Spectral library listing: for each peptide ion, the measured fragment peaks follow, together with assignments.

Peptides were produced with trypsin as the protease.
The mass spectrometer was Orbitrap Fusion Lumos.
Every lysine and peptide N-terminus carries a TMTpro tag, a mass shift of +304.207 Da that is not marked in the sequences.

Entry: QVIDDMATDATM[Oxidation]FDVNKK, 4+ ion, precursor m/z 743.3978
'155.081': 3
'217.081': 3 "int TD"
'226.812': 5
'226.828': 10
'229.118': 4 "int ID"
'230.170': 5
'249.090': 3 "int TM[Oxidation]"
'266.675': 3
'270.108': 5 "int ATD-H2O"
'288.118': 5 "int ATD"
'288.203': 7
'305.215': 5 "cleaved tag"
'323.216': 18
'344.144': 9 "int IDD"
'376.251': 4
'388.287': 5
'433.273': 24 "b1"
'438.242': 11
'442.315': 8 "y2++"
'451.319': 24 "y1"
'499.335': 24 "y3++"
'503.764': 8
'508.340': 7
'532.341': 49 "b2"
'539.282': 7
'548.869': 24 "y4++"
'560.372': 11
'579.378': 4
'589.805': 4
'606.383': 26 "y5++"
'629.167': 7
'638.314': 6
'645.424': 20 "b3"
'659.442': 15
'679.917': 41 "y6++"
'721.436': 14 "y7-CH4SO++"
'726.440': 8
'753.434': 14 "y7++"
'760.451': 13 "b4"
'771.960': 13 "y8-CH4SO++"
'803.957': 13 "y8++"
'807.477': 6 "y9-CH4SO++"
'839.474': 7 "y9++"
'864.994': 5 "y10-CH4SO++"
'875.477': 100 "b5"
'896.990': 7 "y10++"
'906.495': 3
'915.515': 7 "y11-CH4SO++"
'916.531': 5
'947.519': 5 "y11++"
'948.018': 7 "y11++ isotope"
'951.034': 4
'997.664': 4 "y3"
'1006.520': 20 "b6"
'1054.632': 4
'1077.553': 13 "b7"
'1096.720': 3
'1197.691': 3
'1201.699': 4
'1211.759': 3 "y5"
'1293.625': 6 "b9"
'1382.768': 3
'2981.178': 3
'2981.866': 3
Reliability: almost certain

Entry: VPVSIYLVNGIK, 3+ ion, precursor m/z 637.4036
'136.076': 40 "Imm-Y"
'145.124': 8
'226.817': 100
'226.833': 20
'322.240': 8
'335.215': 10
'391.758': 19
'400.763': 13
'404.283': 48 "b1"
'419.258': 13
'451.318': 64 "y1"
'476.578': 8
'510.342': 7
'531.384': 8
'548.374': 10
'564.403': 17 "y2"
'621.424': 18 "y3"
'669.426': 27 "b4-H2O"
'687.437': 34 "b4"
'712.917': 7
'718.442': 11 "y4-NH3"
'735.473': 17 "y4"
'745.349': 12
'782.508': 16 "b5-H2O"
'800.521': 57 "b5"
'834.530': 11 "y5"
'921.261': 10
'930.382': 7
'963.580': 15 "b6"
'1019.256': 8
'1107.983': 7
'1156.056': 9
'1190.659': 8
'1603.018': 10
Reliability: almost certain